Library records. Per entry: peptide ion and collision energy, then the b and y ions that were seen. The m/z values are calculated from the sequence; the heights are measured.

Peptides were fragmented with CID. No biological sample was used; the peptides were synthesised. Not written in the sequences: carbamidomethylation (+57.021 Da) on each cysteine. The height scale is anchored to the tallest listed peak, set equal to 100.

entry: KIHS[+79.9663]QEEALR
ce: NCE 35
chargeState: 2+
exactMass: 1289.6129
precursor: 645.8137
peaks:
  - [242.186, 7, "b2"]
  - [288.203, 6, "y2"]
  - [359.240, 23, "y3"]
  - [373.196, 1, "y6²⁺"]
  - [379.245, 30, "b3"]
  - [456.695, 1, "y7²⁺"]
  - [466.697, 3, "b7²⁺"]
  - [488.283, 25, "y4"]
  - [525.224, 100, "y8²⁺"]
  - [546.244, 8, "b4"]
  - [558.758, 3, "b9²⁺"]
  - [581.766, 75, "y9²⁺"]
  - [617.325, 19, "y5"]
  - [674.302, 3, "b5"]
  - [745.384, 31, "y6"]
  - [803.345, 10, "b6"]
  - [912.382, 34, "y7"]
  - [932.387, 17, "b7"]
  - [1003.424, 4, "b8"]
  - [1049.441, 5, "y8"]
  - [1116.509, 16, "b9"]
  - [1162.525, 5, "y9"]

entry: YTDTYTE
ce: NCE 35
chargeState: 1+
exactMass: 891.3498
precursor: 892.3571
peaks:
  - [265.118, 6, "b2"]
  - [380.145, 13, "b3"]
  - [412.171, 3, "y3"]
  - [481.193, 25, "b4"]
  - [513.219, 3, "y4"]
  - [628.246, 5, "y5"]
  - [644.256, 100, "b5"]
  - [729.294, 3, "y6"]
  - [745.304, 47, "b6"]

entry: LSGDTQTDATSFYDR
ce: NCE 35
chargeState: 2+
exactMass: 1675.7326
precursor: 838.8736
peaks:
  - [290.146, 5, "y2"]
  - [373.172, 8, "b4"]
  - [453.209, 29, "y3"]
  - [474.219, 6, "b5"]
  - [600.278, 34, "y4"]
  - [602.278, 14, "b6"]
  - [652.791, 4, "y11²⁺"]
  - [687.310, 65, "y5"]
  - [703.326, 8, "b7"]
  - [738.815, 10, "y13²⁺"]
  - [782.332, 10, "y14²⁺"]
  - [788.357, 62, "y6"]
  - [818.353, 11, "b8"]
  - [859.394, 58, "y7"]
  - [889.390, 11, "b9"]
  - [974.421, 65, "y8"]
  - [990.437, 10, "b10"]
  - [1075.469, 100, "y9"]
  - [1077.469, 8, "b11"]
  - [1203.528, 29, "y10"]
  - [1224.538, 6, "b12"]
  - [1304.575, 22, "y11"]
  - [1387.601, 3, "b13"]
  - [1419.602, 3, "y12"]
  - [1476.624, 5, "y13"]
  - [1502.628, 5, "b14"]

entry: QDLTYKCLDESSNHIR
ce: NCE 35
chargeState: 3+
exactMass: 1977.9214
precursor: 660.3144
peaks:
  - [244.093, 9, "b2"]
  - [288.203, 18, "y2"]
  - [357.177, 45, "b3"]
  - [421.709, 70, "y7²⁺"]
  - [425.262, 18, "y3"]
  - [458.225, 6, "b4"]
  - [479.223, 12, "y8²⁺"]
  - [535.765, 12, "y9²⁺"]
  - [539.305, 36, "y4"]
  - [569.266, 12, "b9²⁺"]
  - [615.780, 24, "y10²⁺"]
  - [621.288, 9, "b5"]
  - [626.337, 39, "y5"]
  - [633.787, 15, "b10²⁺"]
  - [677.303, 6, "b11²⁺"]
  - [679.828, 58, "y11²⁺"]
  - [713.369, 52, "y6"]
  - [749.383, 3, "b6"]
  - [761.359, 61, "y12²⁺"]
  - [777.841, 3, "b13²⁺"]
  - [811.883, 76, "y13²⁺"]
  - [842.411, 48, "y7"]
  - [846.370, 12, "b14²⁺"]
  - [868.425, 100, "y14²⁺"]
  - [902.912, 12, "b15²⁺"]
  - [925.939, 9, "y15²⁺"]
  - [957.438, 27, "y8"]
  - [1070.522, 3, "y9"]
  - [1137.525, 9, "b9"]
  - [1230.553, 3, "y10"]

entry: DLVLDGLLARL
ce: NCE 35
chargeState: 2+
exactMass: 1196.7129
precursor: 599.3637
peaks:
  - [229.118, 29, "b2"]
  - [288.203, 10, "y2"]
  - [328.187, 58, "b3"]
  - [359.240, 20, "y3"]
  - [435.774, 17, "y8²⁺"]
  - [441.271, 28, "b4"]
  - [472.324, 20, "y4"]
  - [485.308, 45, "y9²⁺"]
  - [533.816, 27, "b10²⁺"]
  - [541.850, 30, "y10²⁺"]
  - [556.298, 16, "b5"]
  - [585.408, 18, "y5"]
  - [613.319, 4, "b6"]
  - [642.430, 6, "y6"]
  - [726.403, 12, "b7"]
  - [757.457, 90, "y7"]
  - [839.487, 11, "b8"]
  - [870.541, 100, "y8"]
  - [910.524, 9, "b9"]
  - [969.609, 12, "y9"]
  - [1066.625, 1, "b10"]

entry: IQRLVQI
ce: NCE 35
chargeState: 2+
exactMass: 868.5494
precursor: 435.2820
peaks:
  - [132.102, 29, "y1"]
  - [242.150, 21, "b2"]
  - [260.160, 15, "y2"]
  - [305.705, 9, "b5²⁺"]
  - [369.735, 100, "b6²⁺"]
  - [378.740, 32, "y6²⁺"]
  - [398.251, 12, "b3"]
  - [610.404, 18, "b5"]
  - [628.414, 26, "y5"]
  - [738.462, 47, "b6"]
  - [756.473, 6, "y6"]

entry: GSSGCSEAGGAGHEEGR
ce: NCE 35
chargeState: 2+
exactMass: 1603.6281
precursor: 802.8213
peaks:
  - [232.093, 10, "b3"]
  - [361.183, 17, "y3"]
  - [406.686, 3, "y8²⁺"]
  - [449.145, 2, "b5"]
  - [490.226, 22, "y4"]
  - [535.237, 2, "y11²⁺"]
  - [558.212, 2, "b13²⁺"]
  - [578.753, 3, "y12²⁺"]
  - [627.284, 28, "y5"]
  - [658.768, 6, "y13²⁺"]
  - [665.220, 3, "b7"]
  - [684.306, 65, "y6"]
  - [687.279, 32, "y14²⁺"]
  - [730.795, 48, "y15²⁺"]
  - [736.257, 7, "b8"]
  - [755.343, 28, "y7"]
  - [774.311, 3, "y16²⁺"]
  - [793.278, 6, "b9"]
  - [812.365, 34, "y8"]
  - [850.300, 3, "b10"]
  - [869.386, 100, "y9"]
  - [921.337, 8, "b11"]
  - [940.423, 96, "y10"]
  - [978.358, 4, "b12"]
  - [1069.466, 21, "y11"]
  - [1115.417, 17, "b13"]
  - [1156.498, 31, "y12"]
  - [1244.460, 23, "b14"]
  - [1316.528, 2, "y13"]
  - [1373.550, 20, "y14"]
  - [1430.524, 5, "b16"]

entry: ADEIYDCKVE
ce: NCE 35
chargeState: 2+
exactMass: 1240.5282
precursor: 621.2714
peaks:
  - [187.071, 5, "b2"]
  - [247.129, 7, "y2"]
  - [316.114, 21, "b3"]
  - [375.224, 9, "y3"]
  - [407.176, 2, "y6²⁺"]
  - [429.198, 31, "b4"]
  - [463.718, 2, "y7²⁺"]
  - [498.211, 7, "b8²⁺"]
  - [528.239, 16, "y8²⁺"]
  - [535.254, 21, "y4"]
  - [547.745, 37, "b9²⁺"]
  - [585.753, 8, "y9²⁺"]
  - [592.261, 32, "b5"]
  - [650.281, 40, "y5"]
  - [707.288, 11, "b6"]
  - [813.345, 100, "y6"]
  - [867.319, 9, "b7"]
  - [926.429, 21, "y7"]
  - [995.414, 29, "b8"]
  - [1055.471, 5, "y8"]
  - [1094.482, 66, "b9"]

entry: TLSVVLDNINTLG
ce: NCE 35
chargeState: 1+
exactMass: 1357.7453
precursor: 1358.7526
peaks:
  - [613.392, 1, "b6"]
  - [728.419, 5, "b7"]
  - [746.368, 3, "y7"]
  - [842.462, 4, "b8"]
  - [859.452, 5, "y8"]
  - [955.546, 29, "b9"]
  - [958.520, 3, "y9"]
  - [1057.589, 2, "y10"]
  - [1069.589, 7, "b10"]
  - [1170.636, 45, "b11"]
  - [1283.721, 100, "b12"]